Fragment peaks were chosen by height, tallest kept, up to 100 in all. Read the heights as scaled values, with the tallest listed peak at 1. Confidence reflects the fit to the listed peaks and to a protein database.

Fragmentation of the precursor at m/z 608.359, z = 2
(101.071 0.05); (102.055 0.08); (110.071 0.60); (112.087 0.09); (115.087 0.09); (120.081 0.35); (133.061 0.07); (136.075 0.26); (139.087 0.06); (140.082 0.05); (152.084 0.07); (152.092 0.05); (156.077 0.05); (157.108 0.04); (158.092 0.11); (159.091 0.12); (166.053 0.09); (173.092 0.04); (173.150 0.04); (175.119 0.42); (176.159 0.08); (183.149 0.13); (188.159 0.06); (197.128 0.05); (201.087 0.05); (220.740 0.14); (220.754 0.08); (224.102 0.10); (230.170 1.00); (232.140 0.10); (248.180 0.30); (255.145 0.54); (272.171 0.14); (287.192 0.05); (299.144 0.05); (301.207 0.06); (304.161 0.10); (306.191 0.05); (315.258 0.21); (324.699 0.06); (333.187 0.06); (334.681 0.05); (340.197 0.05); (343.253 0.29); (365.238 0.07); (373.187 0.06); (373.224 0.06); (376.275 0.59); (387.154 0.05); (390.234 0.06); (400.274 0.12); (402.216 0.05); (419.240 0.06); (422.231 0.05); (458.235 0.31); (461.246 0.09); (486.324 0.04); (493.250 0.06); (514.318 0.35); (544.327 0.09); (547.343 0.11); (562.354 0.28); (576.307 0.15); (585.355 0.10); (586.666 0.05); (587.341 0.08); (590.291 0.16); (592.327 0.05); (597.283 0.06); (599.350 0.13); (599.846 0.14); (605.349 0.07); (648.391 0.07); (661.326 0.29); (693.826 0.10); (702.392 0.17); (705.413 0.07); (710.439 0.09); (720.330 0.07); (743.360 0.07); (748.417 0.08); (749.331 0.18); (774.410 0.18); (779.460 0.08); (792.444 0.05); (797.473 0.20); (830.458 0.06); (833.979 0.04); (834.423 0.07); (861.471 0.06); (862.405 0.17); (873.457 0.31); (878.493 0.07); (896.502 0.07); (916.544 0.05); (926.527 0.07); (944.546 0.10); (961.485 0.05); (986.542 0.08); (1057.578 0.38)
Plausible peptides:
* (tmt)-IGNPVSFPR (high, 99%)
Share of listed intensity explained: 39%
Bond coverage: 7 of 8
From protein: Threonine synthase (thrC, A0A6P1ZHD2)
Species: Oceanidesulfovibrio marinus
Order not fixed by the main ion series: P4-V5
Identified fragments: 112.09 is imm(R-NH3), 120.08 is imm(F), 157.11 is y1-H2O, 158.09 is y1-NH3, 175.12 is y1, 230.17 is cleaved tag, 255.15 is y2-NH3, 272.17 is y2, 315.26 is a1, 343.25 is b1, 400.27 is b2, 402.22 is y3-NH3, 419.24 is y3, 486.32 is a3, 514.32 is b3, 599.35 is precursor-H2O^2+, 599.85 is precursor-NH3^2+, 702.39 is y6, 710.44 is b5, 779.46 is b6-H2O, 797.47 is b6, 873.46 is y8, 916.54 is a7, 926.53 is b7-H2O, 944.55 is b7

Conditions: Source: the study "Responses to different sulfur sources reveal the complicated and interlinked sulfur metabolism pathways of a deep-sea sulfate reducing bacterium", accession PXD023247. Derived from Oceanidesulfovibrio marinus. The sample: run type: fraction series; strain: CS1; material: cells. Enzymatic digestion was performed using trypsin. Mass spectrometer Q Exactive Plus, fragmentation HCD.